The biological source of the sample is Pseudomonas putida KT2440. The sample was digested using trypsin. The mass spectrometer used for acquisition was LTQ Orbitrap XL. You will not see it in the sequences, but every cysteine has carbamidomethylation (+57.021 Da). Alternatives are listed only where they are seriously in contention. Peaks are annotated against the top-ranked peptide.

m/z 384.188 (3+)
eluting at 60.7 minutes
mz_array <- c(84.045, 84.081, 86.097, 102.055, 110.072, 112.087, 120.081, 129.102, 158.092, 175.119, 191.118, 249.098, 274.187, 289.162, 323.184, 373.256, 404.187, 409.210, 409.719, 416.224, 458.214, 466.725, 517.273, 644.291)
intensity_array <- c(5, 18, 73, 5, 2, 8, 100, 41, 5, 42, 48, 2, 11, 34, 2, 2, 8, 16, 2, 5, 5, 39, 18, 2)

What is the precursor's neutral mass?
Neutral mass = 3 × (m/z − 1.00728) = 1149.542 Da.

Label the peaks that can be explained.
- 84.081: K-17 immonium
- 86.097: L/I immonium
- 112.087: R-17 immonium
- 120.081: F immonium
- 158.092: y1-17
- 175.119: y1
- 191.118: a2
- 289.162: y2
- 323.184: y5^2
- 404.187: y3
- 409.210: y7^2
- 458.214: y8-17^2
- 466.725: y8^2
- 517.273: y4

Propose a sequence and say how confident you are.
AFDGDKLDNR
Confidence: near certain, 99%

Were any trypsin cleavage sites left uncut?
The chain stayed uncut after K6, which makes 1.